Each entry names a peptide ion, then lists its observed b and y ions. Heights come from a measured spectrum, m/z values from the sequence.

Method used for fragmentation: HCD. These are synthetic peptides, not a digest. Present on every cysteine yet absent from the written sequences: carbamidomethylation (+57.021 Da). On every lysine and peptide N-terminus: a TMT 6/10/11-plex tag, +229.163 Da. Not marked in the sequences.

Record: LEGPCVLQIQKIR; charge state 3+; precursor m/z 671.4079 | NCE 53
175.119|38.0 [y1] 288.203|8.0 [y2] 343.254|47.0 [b1] 387.263|1.0 [y4 2+]
472.297|61.0 [b2] 529.318|100.0 [b3] 626.371|4.0 [b4] 645.461|3.0 [y3]
773.519|3.0 [y4] 786.402|21.0 [b5] 885.470|6.0 [b6] 886.604|3.0 [y5]
998.554|1.0 [b7] 1014.662|3.0 [y6] 1127.746|2.0 [y7]

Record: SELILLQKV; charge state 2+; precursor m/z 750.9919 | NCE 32
317.202|24.0 [b1] 446.245|57.0 [b2] 475.344|49.0 [y2] 559.329|71.0 [b3]
603.403|57.0 [y3] 672.413|100.0 [b4] 692.452|100.0 [b8 2+] 716.487|62.0 [y4]
785.497|78.0 [b5] 829.571|71.0 [y5] 898.581|40.0 [b6] 942.655|35.0 [y6]
1026.640|22.0 [b7] 1055.739|20.0 [y7] 1184.782|11.0 [y8]

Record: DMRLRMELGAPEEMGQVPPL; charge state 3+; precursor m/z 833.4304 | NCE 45
229.155|100.0 [y2] 326.207|43.0 [y3] 345.197|16.0 [b1] 476.238|1.0 [b2]
516.786|1.0 [b6 2+] 581.307|3.0 [b7 2+] 632.339|2.0 [b3] 666.360|4.0 [b9 2+]
701.878|4.0 [b10 2+] 745.423|1.0 [b4] 814.926|4.0 [b12 2+] 879.447|3.0 [b13 2+]
973.478|2.0 [b15 2+]

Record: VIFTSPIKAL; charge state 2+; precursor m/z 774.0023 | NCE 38
329.239|100.0 [b1] 442.323|62.0 [b2] 560.397|30.0 [y3] 589.391|29.0 [b3]
672.936|38.0 [b8 2+] 690.439|26.0 [b4] 708.455|20.0 [b9 2+] 770.534|50.0 [y5]
777.471|28.0 [b5] 857.566|26.0 [y6] 958.613|24.0 [y7] 987.608|9.0 [b7]
1105.682|29.0 [y8] 1218.766|28.0 [y9]

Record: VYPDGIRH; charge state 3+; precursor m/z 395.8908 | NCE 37
156.077|21.0 [y1] 213.135|2.0 [y3 2+] 241.645|8.0 [y4 2+] 312.178|12.0 [y2]
329.239|100.0 [b1] 347.685|2.0 [y6 2+] 425.262|3.0 [y3] 482.283|34.0 [y4]
492.302|67.0 [b2] 597.310|21.0 [y5] 694.363|6.0 [y6] 704.382|4.0 [b4]
761.403|2.0 [b5]

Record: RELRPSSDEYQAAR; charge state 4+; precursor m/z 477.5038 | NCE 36
159.100|2.0 [y3 2+] 175.119|36.0 [y1] 193.639|4.0 [b1 2+] 246.156|17.0 [y2]
258.161|3.0 [b2 2+] 304.661|1.0 [y5 2+] 317.193|58.0 [y3] 323.533|1.0 [b6 3+]
352.543|2.0 [b7 3+] 386.271|2.0 [b1] 390.886|100.0 [b8 3+] 392.753|4.0 [b4 2+]
433.900|33.0 [b9 3+] 445.252|45.0 [y4] 488.254|6.0 [b10 3+] 515.314|2.0 [b2]
528.312|3.0 [b7 2+] 530.941|4.0 [b11 3+] 585.825|80.0 [b8 2+] 608.315|15.0 [y5]
650.346|53.0 [b9 2+] 696.847|2.0 [y12 2+] 731.878|14.0 [b10 2+] 737.358|7.0 [y6]
795.907|5.0 [b11 2+]

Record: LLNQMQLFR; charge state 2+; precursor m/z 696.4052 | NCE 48
175.119|90.0 [y1] 322.187|19.0 [y2] 343.254|100.0 [b1] 435.271|10.0 [y3]
456.338|49.0 [b2] 563.330|6.0 [y4] 570.381|56.0 [b3] 694.370|6.0 [y5]
698.440|54.0 [b4] 822.429|4.0 [y6] 829.480|13.0 [b5] 936.472|5.0 [y7]
957.539|5.0 [b6] 1049.556|6.0 [y8]

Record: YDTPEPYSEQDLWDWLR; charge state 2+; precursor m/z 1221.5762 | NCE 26
175.119|13.0 [y1] 288.203|4.0 [y2] 393.234|17.0 [b1] 474.282|67.0 [y3]
508.260|100.0 [b2] 589.309|7.0 [y4] 609.308|45.0 [b3] 775.389|7.0 [y5]
835.404|44.0 [b5] 888.473|43.0 [y6] 1003.500|3.0 [y7] 1095.520|6.0 [b7]
1131.558|6.0 [y8] 1311.594|9.0 [b9] 1347.633|4.0 [y10] 1554.680|15.0 [b11]
1607.749|11.0 [y12] 1833.844|7.0 [y14] 1934.892|6.0 [y15] 1968.870|4.0 [b14]

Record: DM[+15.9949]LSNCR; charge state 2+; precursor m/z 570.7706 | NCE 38
175.119|73.3 [y1] 335.150|12.2 [y2] 345.197|100.0 [b1] 449.193|24.4 [y3]
492.233|23.3 [b2] 536.225|31.1 [y4] 605.317|22.2 [b3] 649.309|31.1 [y5]
692.349|17.8 [b4] 796.344|17.8 [y6] 806.392|18.9 [b5]

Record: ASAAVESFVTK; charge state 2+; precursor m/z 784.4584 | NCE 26
301.207|64.0 [b1] 376.276|67.0 [y1] 388.239|40.0 [b2] 459.276|59.0 [b3]
477.323|83.0 [y2] 530.314|91.0 [b4] 576.392|43.0 [y3] 629.382|90.0 [b5]
723.460|36.0 [y4] 758.425|85.0 [b6] 810.492|96.0 [y5] 845.457|38.0 [b7]
939.535|100.0 [y6] 992.525|39.0 [b8] 1038.603|58.0 [y7] 1091.593|65.0 [b9]
1109.640|58.0 [y8] 1180.677|25.0 [y9] 1192.641|33.0 [b10] 1267.710|61.0 [y10]